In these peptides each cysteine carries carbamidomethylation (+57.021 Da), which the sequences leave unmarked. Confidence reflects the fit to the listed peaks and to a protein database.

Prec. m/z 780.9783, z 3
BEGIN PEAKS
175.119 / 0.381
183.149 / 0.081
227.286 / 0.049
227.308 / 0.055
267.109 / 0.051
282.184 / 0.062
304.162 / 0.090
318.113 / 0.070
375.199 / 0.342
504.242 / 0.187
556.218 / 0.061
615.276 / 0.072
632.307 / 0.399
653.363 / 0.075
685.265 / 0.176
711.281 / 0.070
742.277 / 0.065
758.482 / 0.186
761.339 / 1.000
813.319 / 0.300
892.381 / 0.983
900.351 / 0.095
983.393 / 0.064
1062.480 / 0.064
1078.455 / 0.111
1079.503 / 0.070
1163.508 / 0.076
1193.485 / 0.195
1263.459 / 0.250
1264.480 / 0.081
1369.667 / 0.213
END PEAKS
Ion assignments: y1 (175.119), HE internal (267.109), y2 (304.162), b3 (318.113), y3 (375.199), y4 (504.242), b5 (556.218), y5-NH3 (615.276), y5 (632.307), b6 (685.265), b7 (742.277), y6 (761.339), b8 (813.319), y7 (892.381), b9 (900.351), b10-H2O (983.393), y8 (1078.455), y9 (1193.485), b12 (1263.459)
Shortlist: {"MGETHEGASTM[+15.9949]DWMEQEAER": 0.99}
Modifications: oxidation on M11 | Formula: C93H141N27O38S3 | Intensity explained: 82% | Bonds covered: 15 of 19 | Organism: Paracoccus denitrificans | Residues whose order the peaks leave open: M1-E3, T4-H5, T10-M11

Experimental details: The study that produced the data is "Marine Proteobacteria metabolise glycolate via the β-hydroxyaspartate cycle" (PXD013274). Sample origin: Paracoccus denitrificans PD1222. Protein cleavage by trypsin. Tandem mass spectra were obtained on Q Exactive.